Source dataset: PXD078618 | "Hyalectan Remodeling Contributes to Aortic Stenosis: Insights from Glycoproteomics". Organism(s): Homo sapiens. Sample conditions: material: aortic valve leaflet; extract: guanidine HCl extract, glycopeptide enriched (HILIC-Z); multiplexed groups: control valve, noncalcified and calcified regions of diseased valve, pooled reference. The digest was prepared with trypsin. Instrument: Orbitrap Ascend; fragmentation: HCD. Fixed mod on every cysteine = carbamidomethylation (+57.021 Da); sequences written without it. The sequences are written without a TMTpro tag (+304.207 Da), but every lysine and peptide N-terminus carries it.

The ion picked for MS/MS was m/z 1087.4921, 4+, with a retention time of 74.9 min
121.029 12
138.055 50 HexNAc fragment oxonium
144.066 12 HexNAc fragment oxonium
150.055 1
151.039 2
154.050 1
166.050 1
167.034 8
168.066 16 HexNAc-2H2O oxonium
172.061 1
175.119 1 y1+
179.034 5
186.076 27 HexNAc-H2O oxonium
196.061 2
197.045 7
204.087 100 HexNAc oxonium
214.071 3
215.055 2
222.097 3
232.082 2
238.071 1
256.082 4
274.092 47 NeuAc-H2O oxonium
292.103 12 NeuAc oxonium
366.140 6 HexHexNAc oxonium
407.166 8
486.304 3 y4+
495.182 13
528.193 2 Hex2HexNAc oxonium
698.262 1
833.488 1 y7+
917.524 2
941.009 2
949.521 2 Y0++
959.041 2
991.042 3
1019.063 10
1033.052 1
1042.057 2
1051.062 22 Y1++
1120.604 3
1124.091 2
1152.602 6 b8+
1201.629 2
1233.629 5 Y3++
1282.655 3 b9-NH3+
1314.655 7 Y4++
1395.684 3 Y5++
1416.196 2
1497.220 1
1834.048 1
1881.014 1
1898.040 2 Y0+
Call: M[+15.9949]IENGSLSFLPTLR with an N-glycan of about 2449 Da, composition not settled
Estimated confidence: 0.90
Neutral mass: 4345.939 Da